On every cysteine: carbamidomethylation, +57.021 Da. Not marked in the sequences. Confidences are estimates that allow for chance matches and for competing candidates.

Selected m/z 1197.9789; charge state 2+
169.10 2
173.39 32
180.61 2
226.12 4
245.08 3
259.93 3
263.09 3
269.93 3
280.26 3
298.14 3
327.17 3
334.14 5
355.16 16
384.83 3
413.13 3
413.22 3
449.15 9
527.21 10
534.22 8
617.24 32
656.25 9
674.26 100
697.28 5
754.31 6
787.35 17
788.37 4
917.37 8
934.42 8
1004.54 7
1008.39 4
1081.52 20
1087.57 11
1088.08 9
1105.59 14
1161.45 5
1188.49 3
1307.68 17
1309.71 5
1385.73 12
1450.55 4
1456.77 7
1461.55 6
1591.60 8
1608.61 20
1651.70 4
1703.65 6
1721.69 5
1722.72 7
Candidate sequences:
* DAFAEYGYDEEGNFIGPAEGDE (99%)
Elemental formula: C105H139N23O42; Share of listed intensity explained: 59%; Bonds covered: 12 of 21; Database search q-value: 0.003; Protein: 30S ribosomal protein S1 (rpsA, A0A0D8FSJ1); Protein's organism: Ferrimicrobium acidiphilum; Neutral mass: 2393.943 Da; Specificity: one end was not made by the enzyme; Order taken from the database: D1-F3, A4-E5, D9-E10, E11-N13, P17-A18, E19-G20, D21-E22
Marked peaks:
169.10 2 int(PA)
173.39 32 unknown
180.61 2 unknown
226.12 4 int(GPA)
245.08 3 y2-H2O
259.93 3 unknown
263.09 3 y2
269.93 3 unknown
280.26 3 unknown
298.14 3 int(PAE)
327.17 3 unknown
334.14 5 b3
355.16 16 int(GPAE)
384.83 3 unknown
413.13 3 unknown
413.22 3 unknown
449.15 9 y4
527.21 10 unknown
534.22 8 b5
617.24 32 y6
656.25 9 y7-H2O
674.26 100 y7
697.28 5 b6
754.31 6 b7
787.35 17 y8
788.37 4 unknown
917.37 8 b8
934.42 8 y9
1004.54 7 unknown
1008.39 4 unknown
1081.52 20 unknown
1087.57 11 unknown
1088.08 9 unknown
1105.59 14 unknown
1161.45 5 b10
1188.49 3 unknown
1307.68 17 unknown
1309.71 5 unknown
1385.73 12 unknown
1450.55 4 unknown
1456.77 7 unknown
1461.55 6 b13
1591.60 8 b14-NH3
1608.61 20 b14
1651.70 4 unknown
1703.65 6 unknown
1721.69 5 b15
1722.72 7 unknown

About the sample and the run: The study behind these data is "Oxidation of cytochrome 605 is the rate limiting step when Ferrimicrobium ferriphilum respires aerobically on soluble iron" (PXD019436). Source species: Ferrimicrobium acidiphilum DSM 19497. The sample: run type: fraction series; strain: DSM 19497; material: cells; fraction: basic reverse phase fraction 03. enzyme=trypsin. Precursors were fragmented using HCD; instrument: Orbitrap Fusion.